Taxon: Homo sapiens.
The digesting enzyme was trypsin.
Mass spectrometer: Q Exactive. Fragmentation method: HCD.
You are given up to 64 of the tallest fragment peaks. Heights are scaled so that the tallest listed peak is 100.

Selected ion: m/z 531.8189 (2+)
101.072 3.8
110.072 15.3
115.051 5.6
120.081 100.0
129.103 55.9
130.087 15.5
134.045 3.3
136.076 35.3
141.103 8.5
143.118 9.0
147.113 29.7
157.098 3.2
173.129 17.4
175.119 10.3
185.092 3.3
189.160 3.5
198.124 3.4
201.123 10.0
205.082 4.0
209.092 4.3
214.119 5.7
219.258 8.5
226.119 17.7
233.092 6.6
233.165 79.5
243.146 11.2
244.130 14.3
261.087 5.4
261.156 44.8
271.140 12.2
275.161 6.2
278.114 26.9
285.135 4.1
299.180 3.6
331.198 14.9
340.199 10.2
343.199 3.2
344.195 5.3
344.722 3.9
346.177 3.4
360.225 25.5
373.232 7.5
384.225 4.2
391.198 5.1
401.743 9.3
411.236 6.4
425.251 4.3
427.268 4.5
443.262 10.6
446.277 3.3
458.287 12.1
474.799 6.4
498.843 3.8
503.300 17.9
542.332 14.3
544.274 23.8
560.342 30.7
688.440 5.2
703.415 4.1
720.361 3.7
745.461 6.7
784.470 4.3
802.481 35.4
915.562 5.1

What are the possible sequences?
FLK(+114.04)TVVNK
How sure: almost certain, 99%
Lower-ranked matches: n/a

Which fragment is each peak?
120.081 F immonium, 129.103 y1-18, 130.087 y1-17, 147.113 y1, 173.129 int. TV-28, 201.123 int. TV, 214.119 int. VN, 233.165 a2, 243.146 b2-18, 244.130 y2-17, 261.156 b2, 343.199 y3-17, 344.195 int. K(+114.04)T, 360.225 y3, 401.743 b6^2+, 425.251 int. K(+114.04)TV-18, 443.262 int. K(+114.04)TV, 458.287 y7^2+, 503.300 b3, 542.332 y5-18, 560.342 y5, 703.415 b5, 784.470 b6-18, 802.481 b6, 915.562 y7

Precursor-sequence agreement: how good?
Theory gives m/z 531.8189; the error is then -0.1 ppm.